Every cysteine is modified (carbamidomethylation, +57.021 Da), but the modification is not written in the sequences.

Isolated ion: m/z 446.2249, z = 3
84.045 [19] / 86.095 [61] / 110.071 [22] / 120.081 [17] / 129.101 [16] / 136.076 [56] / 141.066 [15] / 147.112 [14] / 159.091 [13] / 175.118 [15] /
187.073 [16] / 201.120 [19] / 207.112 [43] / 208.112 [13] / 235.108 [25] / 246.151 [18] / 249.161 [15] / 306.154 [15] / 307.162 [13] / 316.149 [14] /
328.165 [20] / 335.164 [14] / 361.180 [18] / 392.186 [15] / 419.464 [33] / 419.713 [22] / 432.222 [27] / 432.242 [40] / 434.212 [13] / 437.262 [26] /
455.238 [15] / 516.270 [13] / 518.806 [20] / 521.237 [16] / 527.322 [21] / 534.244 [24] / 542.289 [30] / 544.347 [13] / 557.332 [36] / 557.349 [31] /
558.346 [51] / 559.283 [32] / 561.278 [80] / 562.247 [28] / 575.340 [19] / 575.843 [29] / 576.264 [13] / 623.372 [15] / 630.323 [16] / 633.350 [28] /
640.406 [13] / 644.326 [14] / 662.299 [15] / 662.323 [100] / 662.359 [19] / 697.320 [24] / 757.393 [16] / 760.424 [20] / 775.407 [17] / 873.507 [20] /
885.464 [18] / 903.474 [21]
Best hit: AYAQQLTEWAR
ID confidence: high, 99%
Elemental formula: C60H89N17O18 | Bonds covered: 8 of 10 | From protein: Protein kinase C and casein kinase substrate in neurons protein 2 (PACSIN2, Q9UNF0) | Organism: Homo sapiens | Order not shown by the fragments: A1-Y2, W9-A10
Peaks accounted for:
- 175.118: y1
- 432.242: y3
- 561.278: y4
- 662.323: y5
- 775.407: y6
- 903.474: y7
- 516.270: y8++
- 235.108: b2
- 208.112: y3-NH3++
- 644.326: y5-H2O
- 757.393: y6-H2O
- 885.464: y7-H2O
- 207.112: a2
- 84.045: Imm-E-H2O
- 86.095: Imm-L/I
- 136.076: Imm-Y
- 159.091: Imm-W

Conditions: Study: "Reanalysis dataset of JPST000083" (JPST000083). The sample derives from Homo sapiens. Sample conditions: strain: 414C2 induced pluripotent stem cell line; material: cells. Protease used: trypsin. Spectra from TripleTOF 5600.